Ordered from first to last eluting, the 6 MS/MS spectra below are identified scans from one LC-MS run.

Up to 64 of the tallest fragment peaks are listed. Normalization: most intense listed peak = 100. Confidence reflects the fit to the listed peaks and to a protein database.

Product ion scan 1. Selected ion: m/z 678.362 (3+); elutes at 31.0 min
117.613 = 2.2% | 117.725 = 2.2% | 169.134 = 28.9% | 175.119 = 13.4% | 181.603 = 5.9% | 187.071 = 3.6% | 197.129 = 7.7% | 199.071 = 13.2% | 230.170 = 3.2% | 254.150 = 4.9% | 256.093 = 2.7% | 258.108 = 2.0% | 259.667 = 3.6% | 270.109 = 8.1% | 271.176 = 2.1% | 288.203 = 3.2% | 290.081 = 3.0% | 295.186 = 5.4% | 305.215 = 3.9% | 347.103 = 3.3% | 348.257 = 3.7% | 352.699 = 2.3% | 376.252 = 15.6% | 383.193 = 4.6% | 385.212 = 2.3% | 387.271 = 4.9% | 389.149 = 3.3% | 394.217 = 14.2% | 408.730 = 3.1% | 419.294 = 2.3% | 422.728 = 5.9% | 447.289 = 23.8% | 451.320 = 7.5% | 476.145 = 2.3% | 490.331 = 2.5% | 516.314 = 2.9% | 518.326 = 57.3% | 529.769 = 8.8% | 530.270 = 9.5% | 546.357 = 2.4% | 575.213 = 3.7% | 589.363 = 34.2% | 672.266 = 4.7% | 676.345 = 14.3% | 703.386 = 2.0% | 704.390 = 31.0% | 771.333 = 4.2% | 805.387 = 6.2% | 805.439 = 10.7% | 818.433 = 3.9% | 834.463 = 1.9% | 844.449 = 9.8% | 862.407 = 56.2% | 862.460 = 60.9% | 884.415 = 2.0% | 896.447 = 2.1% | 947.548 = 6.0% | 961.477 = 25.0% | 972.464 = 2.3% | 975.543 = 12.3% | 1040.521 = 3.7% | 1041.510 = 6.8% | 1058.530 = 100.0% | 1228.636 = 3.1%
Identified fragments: 175.119 (y1 +R) | 288.203 (y2 +L) | 387.271 (y3 +V) | 516.314 (y4 +E) | 676.345 (y5 +C[Carbamidomethyl]) | 805.387 (y6 +E) | 862.407 (y7 +G) | 961.477 (y8 +V) | 1058.530 (y9 +P) | 529.769 (y9(2+)) | 1228.636 (y11 +GL) | 376.252 (b1 +[TMTpro]-A) | 447.289 (b2 +A) | 518.326 (b3 +A) | 589.363 (b4 +A) | 704.390 (b5 +D) | 805.439 (b6 +T) | 862.460 (b7 +G) | 975.543 (b8 +L) | 271.176 (y2-17) | 1040.521 (y9-18) | 1041.510 (y9-17) | 844.449 (b7-18) | 348.257 (a1) | 419.294 (a2) | 490.331 (a3) | 834.463 (a7) | 947.548 (a8) | 169.134 (internal PV-28) | 187.071 (internal AD) | 197.129 (internal PV) | 254.150 (internal PVG) | 258.108 (internal AAD) | 290.081 (internal EC[Carbamidomethyl]) | 347.103 (internal GEC[Carbamidomethyl]) | 383.193 (internal PVGE) | 389.149 (internal C[Carbamidomethyl]EV) | 476.145 (internal GEC[Carbamidomethyl]E) | 672.266 (internal PVGEC[Carbamidomethyl]E) | 305.215 (tag ion) | 530.270 (y9(2+) M+1)
Top candidate: [TMTpro]-AAAADTGLPVGEC[Carbamidomethyl]EVLR
Conf.: high, 99%
Runners-up: none
Bond coverage: 16 of 16 | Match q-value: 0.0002 | Taxon: Mus musculus | Observed mass: 2032.064 Da

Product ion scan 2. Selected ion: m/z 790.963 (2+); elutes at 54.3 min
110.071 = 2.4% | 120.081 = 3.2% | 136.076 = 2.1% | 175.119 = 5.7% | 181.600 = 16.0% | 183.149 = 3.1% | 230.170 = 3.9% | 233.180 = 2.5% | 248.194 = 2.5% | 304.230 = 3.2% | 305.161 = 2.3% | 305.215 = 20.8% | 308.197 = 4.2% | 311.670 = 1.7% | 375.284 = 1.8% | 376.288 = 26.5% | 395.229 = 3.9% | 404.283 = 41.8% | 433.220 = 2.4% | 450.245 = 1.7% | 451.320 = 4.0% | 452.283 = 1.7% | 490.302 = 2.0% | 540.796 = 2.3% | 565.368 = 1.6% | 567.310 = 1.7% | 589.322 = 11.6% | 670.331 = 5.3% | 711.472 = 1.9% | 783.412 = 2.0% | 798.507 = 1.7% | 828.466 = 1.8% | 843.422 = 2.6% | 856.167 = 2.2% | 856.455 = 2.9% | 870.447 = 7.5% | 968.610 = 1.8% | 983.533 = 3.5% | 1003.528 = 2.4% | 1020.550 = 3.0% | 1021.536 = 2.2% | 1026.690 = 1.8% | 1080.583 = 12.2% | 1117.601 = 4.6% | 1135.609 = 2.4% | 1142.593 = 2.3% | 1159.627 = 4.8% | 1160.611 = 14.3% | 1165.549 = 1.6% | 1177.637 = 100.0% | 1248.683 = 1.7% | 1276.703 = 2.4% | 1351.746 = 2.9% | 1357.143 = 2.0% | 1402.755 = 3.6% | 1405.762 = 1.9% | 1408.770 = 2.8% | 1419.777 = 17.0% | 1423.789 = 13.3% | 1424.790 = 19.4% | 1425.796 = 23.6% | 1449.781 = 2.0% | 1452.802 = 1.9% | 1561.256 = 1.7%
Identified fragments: 175.119 (y1 +R) | 450.245 (y4 +GAF) | 670.331 (y6 +GY) | 783.412 (y7 +L) | 870.447 (y8 +S) | 983.533 (y9 +L) | 1080.583 (y10 +P) | 540.796 (y10(2+)) | 1177.637 (y11 +P) | 589.322 (y11(2+)) | 404.283 (b1 +[TMTpro]-V) | 711.472 (b4 +PPL) | 798.507 (b5 +S) | 968.610 (b7 +LG) | 305.161 (y2-17) | 433.220 (y4-17) | 1159.627 (y11-18) | 1160.611 (y11-17) | 376.288 (a1) | 308.197 (internal PPL) | 395.229 (internal PPLS) | 120.081 (imm F) | 136.076 (imm Y) | 305.215 (tag ion)
Top candidate: [TMTpro]-VPPLSLGYGAFR
Conf.: high, 99%
Runners-up: none
Bond coverage: 9 of 11 | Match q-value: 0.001 | Taxon: Mus musculus | Observed mass: 1579.911 Da

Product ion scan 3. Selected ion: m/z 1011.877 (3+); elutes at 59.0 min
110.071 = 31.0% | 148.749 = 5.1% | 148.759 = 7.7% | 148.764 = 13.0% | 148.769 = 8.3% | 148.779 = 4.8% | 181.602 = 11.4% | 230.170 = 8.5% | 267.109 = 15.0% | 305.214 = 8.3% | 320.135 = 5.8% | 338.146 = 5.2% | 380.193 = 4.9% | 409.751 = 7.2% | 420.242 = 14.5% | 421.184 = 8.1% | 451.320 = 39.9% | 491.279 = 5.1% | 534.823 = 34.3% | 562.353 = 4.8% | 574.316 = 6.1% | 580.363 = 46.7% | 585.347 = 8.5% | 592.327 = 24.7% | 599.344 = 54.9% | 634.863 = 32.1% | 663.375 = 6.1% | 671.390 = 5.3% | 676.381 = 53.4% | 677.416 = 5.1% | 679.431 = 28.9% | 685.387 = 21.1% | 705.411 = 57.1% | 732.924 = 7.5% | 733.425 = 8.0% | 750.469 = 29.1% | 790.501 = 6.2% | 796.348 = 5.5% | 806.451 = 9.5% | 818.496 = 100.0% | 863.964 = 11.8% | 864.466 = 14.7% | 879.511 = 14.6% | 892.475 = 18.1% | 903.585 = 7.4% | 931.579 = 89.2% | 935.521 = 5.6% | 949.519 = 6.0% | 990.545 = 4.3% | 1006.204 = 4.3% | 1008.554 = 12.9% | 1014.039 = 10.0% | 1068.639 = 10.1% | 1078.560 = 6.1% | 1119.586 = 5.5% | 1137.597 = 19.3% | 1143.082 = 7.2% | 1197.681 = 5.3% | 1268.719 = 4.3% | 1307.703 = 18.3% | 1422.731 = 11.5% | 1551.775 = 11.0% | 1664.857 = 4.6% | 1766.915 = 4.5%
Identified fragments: 451.320 (y1 +K[TMTpro]) | 580.363 (y2 +E) | 679.431 (y3 +V) | 750.469 (y4 +A) | 879.511 (y5 +E) | 1008.554 (y6 +E) | 1137.597 (y7 +E) | 1307.703 (y9 +GL) | 1422.731 (y10 +D) | 1551.775 (y11 +E) | 1664.857 (y12 +L) | 420.242 (b1 +[TMTpro]-D) | 491.279 (b2 +A) | 592.327 (b3 +T) | 705.411 (b4 +L) | 818.496 (b5 +L) | 931.579 (b6 +I) | 1068.639 (b7 +H) | 534.823 (b7(2+)) | 1197.681 (b8 +E) | 599.344 (b8(2+)) | 1268.719 (b9 +A) | 634.863 (b9(2+)) | 685.387 (b10(2+) +T) | 806.451 (b12(2+) +LE) | 863.964 (b13(2+) +D) | 892.475 (b14(2+) +G) | 562.353 (y2-18) | 990.545 (y6-18) | 1119.586 (y7-18) | 574.316 (b3-18) | 676.381 (b10-18(2+)) | 732.924 (b11-18(2+)) | 677.416 (a4) | 790.501 (a5) | 903.585 (a6) | 1006.204 (precursor-17(3+)) | 267.109 (internal HE) | 320.135 (internal HEA-18) | 338.146 (internal HEA) | 380.193 (internal IHE) | 110.071 (imm H) | 305.214 (tag ion) | 733.425 (b11-18(2+) M+1) | 864.466 (b13(2+) M+1)
Top candidate: [TMTpro]-DATLLIHEATLEDGLEEEAVEK[TMTpro]
Conf.: high, 99%
Runners-up: none
Bond coverage: 21 of 21 | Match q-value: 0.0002 | Taxon: Mus musculus | Observed mass: 3032.609 Da

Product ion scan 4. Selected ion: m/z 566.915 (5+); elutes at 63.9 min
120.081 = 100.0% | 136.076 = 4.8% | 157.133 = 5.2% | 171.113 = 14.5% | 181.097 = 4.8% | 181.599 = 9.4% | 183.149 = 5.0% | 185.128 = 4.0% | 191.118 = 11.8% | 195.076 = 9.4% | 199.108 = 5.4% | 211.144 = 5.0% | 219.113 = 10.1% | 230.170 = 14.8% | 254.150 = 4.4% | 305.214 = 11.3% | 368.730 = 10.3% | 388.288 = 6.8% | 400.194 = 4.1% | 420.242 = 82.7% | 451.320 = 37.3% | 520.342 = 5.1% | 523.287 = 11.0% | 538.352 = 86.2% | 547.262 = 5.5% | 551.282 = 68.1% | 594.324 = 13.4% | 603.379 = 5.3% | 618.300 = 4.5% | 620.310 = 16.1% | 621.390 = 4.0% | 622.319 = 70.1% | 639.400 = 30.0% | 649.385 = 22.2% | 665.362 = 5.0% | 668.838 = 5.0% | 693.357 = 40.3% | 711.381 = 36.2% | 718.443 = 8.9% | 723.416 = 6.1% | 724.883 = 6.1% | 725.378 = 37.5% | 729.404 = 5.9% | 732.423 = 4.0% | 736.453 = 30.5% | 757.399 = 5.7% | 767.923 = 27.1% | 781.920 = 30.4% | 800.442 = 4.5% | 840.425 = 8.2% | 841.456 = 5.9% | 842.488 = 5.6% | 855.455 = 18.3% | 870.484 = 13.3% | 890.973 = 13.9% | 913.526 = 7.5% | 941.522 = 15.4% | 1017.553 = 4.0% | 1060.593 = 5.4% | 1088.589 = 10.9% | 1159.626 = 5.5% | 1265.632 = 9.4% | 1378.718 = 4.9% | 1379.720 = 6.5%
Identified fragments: 451.320 (y1 +K[TMTpro]) | 538.352 (y2 +S) | 639.400 (y3 +T) | 736.453 (y4 +P) | 368.730 (y4(2+)) | 420.242 (b1 +[TMTpro]-D) | 551.282 (b2 +M) | 622.319 (b3 +A) | 693.357 (b4 +A) | 840.425 (b5 +F) | 620.310 (b8(2+) +NER) | 668.838 (b9(2+) +P) | 725.378 (b10(2+) +I) | 781.920 (b11(2+) +I) | 855.455 (b12(2+) +F) | 890.973 (b13(2+) +A) | 520.342 (y2-18) | 621.390 (y3-18) | 718.443 (y4-18) | 1060.593 (y16-18(2+)) | 523.287 (a2) | 594.324 (a3) | 665.362 (a4) | 157.133 (internal AL-28) | 171.113 (internal PT-28) | 181.097 (internal PT-18) | 183.149 (internal PI-28) | 185.128 (internal AL) | 191.118 (internal AF-28) | 199.108 (internal PT) | 211.144 (internal PI) | 219.113 (internal AF) | 400.194 (internal NER) | 547.262 (internal FNER) | 120.081 (imm F) | 305.214 (tag ion)
Top candidate: [TMTpro]-DMAAFNERPIIFALSNPTSK[TMTpro]
Conf.: high, 99%
Runners-up: none
Bond coverage: 15 of 19 | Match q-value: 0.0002 | Taxon: Mus musculus | Observed mass: 2829.539 Da

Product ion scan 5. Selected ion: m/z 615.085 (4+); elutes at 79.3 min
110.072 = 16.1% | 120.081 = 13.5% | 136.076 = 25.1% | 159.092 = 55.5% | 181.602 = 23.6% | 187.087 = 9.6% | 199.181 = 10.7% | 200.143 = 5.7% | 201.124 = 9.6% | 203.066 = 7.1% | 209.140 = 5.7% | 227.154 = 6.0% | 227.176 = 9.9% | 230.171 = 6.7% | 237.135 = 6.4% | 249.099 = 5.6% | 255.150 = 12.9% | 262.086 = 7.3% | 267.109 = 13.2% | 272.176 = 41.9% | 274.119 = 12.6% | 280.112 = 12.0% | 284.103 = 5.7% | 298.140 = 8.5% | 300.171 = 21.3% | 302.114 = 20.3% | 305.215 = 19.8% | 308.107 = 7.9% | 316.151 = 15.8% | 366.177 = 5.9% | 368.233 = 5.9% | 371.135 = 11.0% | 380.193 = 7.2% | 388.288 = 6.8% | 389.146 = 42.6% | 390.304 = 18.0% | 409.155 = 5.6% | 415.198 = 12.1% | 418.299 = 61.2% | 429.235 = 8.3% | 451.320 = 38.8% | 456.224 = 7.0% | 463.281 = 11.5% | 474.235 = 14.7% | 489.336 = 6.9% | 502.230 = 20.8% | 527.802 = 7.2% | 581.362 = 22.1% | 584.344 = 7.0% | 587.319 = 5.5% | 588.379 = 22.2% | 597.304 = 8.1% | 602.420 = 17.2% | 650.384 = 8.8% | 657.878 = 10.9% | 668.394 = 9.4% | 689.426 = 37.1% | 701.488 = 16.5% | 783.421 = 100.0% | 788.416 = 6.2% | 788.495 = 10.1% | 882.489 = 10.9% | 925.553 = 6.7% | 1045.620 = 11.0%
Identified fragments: 451.320 (y1 +K[TMTpro]) | 588.379 (y2 +H) | 689.426 (y3 +T) | 788.495 (y4 +V) | 925.553 (y5 +H) | 463.281 (y5(2+)) | 527.802 (y6(2+) +E) | 584.344 (y7(2+) +L) | 657.878 (y8(2+) +F) | 788.416 (y10(2+) +TC[Carbamidomethyl]) | 418.299 (b1 +[TMTpro]-I) | 581.362 (b2 +Y) | 668.394 (b3 +S) | 783.421 (b4 +D) | 882.489 (b5 +V) | 650.384 (b3-18) | 390.304 (a1) | 201.124 (internal VT) | 203.066 (internal SD) | 209.140 (internal HV-28) | 237.135 (internal HV) | 249.099 (internal EH-18) | 262.086 (internal TC[Carbamidomethyl]) | 267.109 (internal EH) | 280.112 (internal C[Carbamidomethyl]F-28) | 298.140 (internal DVT-18) | 308.107 (internal C[Carbamidomethyl]F) | 316.151 (internal DVT) | 366.177 (internal EHV) | 380.193 (internal LEH) | 409.155 (internal TC[Carbamidomethyl]F) | 110.072 (imm H) | 120.081 (imm F) | 136.076 (imm Y) | 305.215 (tag ion)
Top candidate: [TMTpro]-IYSDVTC[Carbamidomethyl]FLEHVTHK[TMTpro]
Conf.: high, 99%
Runners-up: none
Bond coverage: 13 of 14 | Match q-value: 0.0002 | Taxon: Mus musculus | Observed mass: 2456.311 Da

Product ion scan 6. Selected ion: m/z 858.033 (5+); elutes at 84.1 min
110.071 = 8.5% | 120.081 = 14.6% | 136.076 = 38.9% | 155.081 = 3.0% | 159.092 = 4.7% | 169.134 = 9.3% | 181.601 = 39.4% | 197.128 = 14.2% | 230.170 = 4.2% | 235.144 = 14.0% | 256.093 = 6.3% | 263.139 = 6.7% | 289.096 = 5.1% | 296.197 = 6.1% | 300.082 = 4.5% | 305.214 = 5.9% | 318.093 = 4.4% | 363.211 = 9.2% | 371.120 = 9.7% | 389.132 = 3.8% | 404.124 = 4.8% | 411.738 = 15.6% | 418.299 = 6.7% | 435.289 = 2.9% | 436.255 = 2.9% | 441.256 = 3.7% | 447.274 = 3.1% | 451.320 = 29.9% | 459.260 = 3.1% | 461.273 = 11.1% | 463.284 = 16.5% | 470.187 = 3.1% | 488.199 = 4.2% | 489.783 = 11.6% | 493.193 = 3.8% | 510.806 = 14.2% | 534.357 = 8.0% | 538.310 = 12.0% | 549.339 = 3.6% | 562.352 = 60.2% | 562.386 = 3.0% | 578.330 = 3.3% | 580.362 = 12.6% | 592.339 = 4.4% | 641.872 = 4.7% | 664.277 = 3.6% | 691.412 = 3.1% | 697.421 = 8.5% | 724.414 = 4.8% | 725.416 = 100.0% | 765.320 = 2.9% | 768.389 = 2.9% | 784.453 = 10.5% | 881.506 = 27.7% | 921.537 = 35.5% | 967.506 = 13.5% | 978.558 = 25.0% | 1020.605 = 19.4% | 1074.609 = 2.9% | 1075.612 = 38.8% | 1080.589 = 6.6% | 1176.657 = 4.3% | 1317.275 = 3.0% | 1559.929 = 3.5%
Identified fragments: 451.320 (y1 +K[TMTpro]) | 580.362 (y2 +E) | 784.453 (y4 +GF) | 881.506 (y5 +P) | 441.256 (y5(2+)) | 978.558 (y6 +P) | 489.783 (y6(2+)) | 1075.612 (y7 +P) | 538.310 (y7(2+)) | 1176.657 (y8 +T) | 463.284 (b2 +[TMTpro]-GT) | 562.352 (b3 +V) | 725.416 (b4 +Y) | 921.537 (b6 +PV) | 1020.605 (b7 +V) | 435.289 (a2) | 534.357 (a3) | 697.421 (a4) | 155.081 (internal PG) | 169.134 (internal PV-28) | 197.128 (internal PV) | 235.144 (internal VY-28) | 263.139 (internal VY) | 289.096 (internal C[Carbamidomethyl]Q) | 296.197 (internal PVV) | 300.082 (internal DDS-18) | 318.093 (internal DDS) | 389.132 (internal DDSA) | 404.124 (internal DC[Carbamidomethyl]Q) | 459.260 (internal VYPV) | 461.273 (internal VVYV) | 493.193 (internal YVDD) | 110.071 (imm H) | 120.081 (imm F) | 136.076 (imm Y) | 305.214 (tag ion)
Top candidate: [TMTpro]-GTVYPVVYVDDSAILDC[Carbamidomethyl]QFSEFYHTPPPGFEK[TMTpro]
Conf.: fairly high, 90%
Runners-up: none
Bond coverage: 12 of 31 | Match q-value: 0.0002 | Taxon: Mus musculus | Observed mass: 4285.129 Da

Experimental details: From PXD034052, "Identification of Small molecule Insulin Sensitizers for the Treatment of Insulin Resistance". The sample was taken from Mus musculus. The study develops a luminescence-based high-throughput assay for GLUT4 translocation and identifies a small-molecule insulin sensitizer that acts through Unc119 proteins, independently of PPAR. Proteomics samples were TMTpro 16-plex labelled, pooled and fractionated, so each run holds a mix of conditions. Conditions of this sample: multiplex: pooled TMTpro-16plex channels of mixed experimental conditions. Protease: trypsin. Mass spectrometer Orbitrap Eclipse, fragmentation HCD.